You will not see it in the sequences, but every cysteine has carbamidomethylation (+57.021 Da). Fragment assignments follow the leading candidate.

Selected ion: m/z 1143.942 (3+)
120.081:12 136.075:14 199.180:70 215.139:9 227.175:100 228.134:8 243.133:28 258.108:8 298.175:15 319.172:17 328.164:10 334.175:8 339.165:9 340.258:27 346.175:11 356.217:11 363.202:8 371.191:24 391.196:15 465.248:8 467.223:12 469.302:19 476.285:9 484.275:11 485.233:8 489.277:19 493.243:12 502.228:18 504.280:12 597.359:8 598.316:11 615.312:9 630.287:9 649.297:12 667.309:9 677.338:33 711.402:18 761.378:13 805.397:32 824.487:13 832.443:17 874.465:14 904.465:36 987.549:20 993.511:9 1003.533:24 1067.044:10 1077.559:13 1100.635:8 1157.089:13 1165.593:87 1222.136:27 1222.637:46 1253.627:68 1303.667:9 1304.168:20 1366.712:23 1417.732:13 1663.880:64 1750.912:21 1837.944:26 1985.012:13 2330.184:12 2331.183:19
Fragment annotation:
m/z 319.17: y3 +SGR
m/z 489.28: y5 +GI
m/z 677.34: y7 +GM
m/z 805.40: y8 +Q
m/z 904.47: y9 +V
m/z 1003.53: y10 +V
m/z 1253.63: y12 +SY
m/z 1366.71: y13 +I
m/z 1663.88: y15 +PK(+72.02)
m/z 832.44: y15++
m/z 1750.91: y16 +S
m/z 1837.94: y17 +S
m/z 1985.01: y18 +F
m/z 2330.18: y21 +PTF
m/z 1165.59: y21++
m/z 1222.14: y22++ +L
m/z 1303.67: y23++ +Y
m/z 227.18: b2 +LI
m/z 340.26: b3 +I
m/z 469.30: b4 +E
m/z 597.36: b5 +Q
m/z 711.40: b7 +GG
m/z 824.49: b8 +L
m/z 987.55: b9 +Y
m/z 1100.64: b10 +L
m/z 1157.09: y21-NH3++
m/z 199.18: a2
m/z 215.14: int(IE-CO)
m/z 228.13: int(VQ)
m/z 243.13: int(IE)
m/z 258.11: int(EQ)
m/z 298.18: int(PK(+72.02))
m/z 328.16: int(PTF-H2O)
m/z 334.18: int(GLY)
m/z 346.18: int(PTF)
m/z 356.22: int(IIE)
m/z 371.19: int(IEQ)
m/z 391.20: int(GGLY)
m/z 484.28: int(IIEQ)
m/z 493.24: int(PTFF)
m/z 667.31: int(PTFFSS)
m/z 120.08: F immonium
m/z 136.08: Y immonium
m/z 1222.64: y22++ isotope
m/z 1304.17: y23++ isotope
m/z 2331.18: y21 isotope
Candidates:
1. LIIEQGGLYLPTFFSSPK(+72.02)ISYVVQGMGISGR: 0.65
2. other: 0.35
Measured neutral mass: 3428.804 Da

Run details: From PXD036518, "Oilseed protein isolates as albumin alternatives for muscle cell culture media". Recorded for this sample: organism: Brassica napus; material: rapeseed protein isolate; extract: alkaline extraction, acid precipitation, soluble at pH 7.2, ultrafiltration 3 kDa. The proteins were cleaved with trypsin. Spectra were acquired by HCD fragmentation; the instrument was Orbitrap Exploris 480.